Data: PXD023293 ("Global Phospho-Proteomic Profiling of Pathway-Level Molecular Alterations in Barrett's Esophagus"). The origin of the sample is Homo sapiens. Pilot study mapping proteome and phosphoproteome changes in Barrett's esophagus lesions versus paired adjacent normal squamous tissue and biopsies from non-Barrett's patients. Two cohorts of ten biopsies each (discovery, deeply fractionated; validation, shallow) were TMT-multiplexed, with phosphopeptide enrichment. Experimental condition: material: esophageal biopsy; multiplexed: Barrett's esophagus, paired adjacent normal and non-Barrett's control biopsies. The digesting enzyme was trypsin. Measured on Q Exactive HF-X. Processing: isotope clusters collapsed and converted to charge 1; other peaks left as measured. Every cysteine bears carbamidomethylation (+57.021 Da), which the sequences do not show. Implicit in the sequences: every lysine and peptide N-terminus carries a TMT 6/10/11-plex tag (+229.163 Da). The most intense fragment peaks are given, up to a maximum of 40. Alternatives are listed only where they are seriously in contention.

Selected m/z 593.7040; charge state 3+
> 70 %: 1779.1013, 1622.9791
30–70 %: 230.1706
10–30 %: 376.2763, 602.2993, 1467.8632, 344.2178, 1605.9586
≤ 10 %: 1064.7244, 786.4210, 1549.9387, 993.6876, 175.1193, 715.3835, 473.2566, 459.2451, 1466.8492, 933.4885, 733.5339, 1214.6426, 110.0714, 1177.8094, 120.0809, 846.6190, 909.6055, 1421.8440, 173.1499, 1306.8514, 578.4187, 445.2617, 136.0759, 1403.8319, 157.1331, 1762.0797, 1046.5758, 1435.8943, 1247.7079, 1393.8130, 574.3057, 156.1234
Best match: NEEIAFLKK, probability 99%
Calculated mass: 1778.0911 Da
Share of listed intensity explained: 58%
Bonds covered: 8 of 8
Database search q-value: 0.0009
From protein: Desmin (DES, P17661)
Location: 233-241
Taxon: Homo sapiens
Observed mass: 1778.090 Da
Peptide ends: one end was not made by the enzyme
Order not fixed by the main ion series: none
Ion assignments: {"y1": 376.28, "y2": 733.53, "y3": 846.62, "y4": 993.69, "y5": 1064.72, "y6": 1177.81, "y7": 1306.85, "y8": 1435.89, "b1": 344.22, "b2": 473.26, "b3": 602.30, "b4": 715.38, "b5": 786.42, "b6": 933.49, "b7": 1046.58, "b8": 1403.83, "a2": 445.26, "a3": 574.31, "precursor": 1779.10, "immonium F": 120.08, "tag ion": 230.17}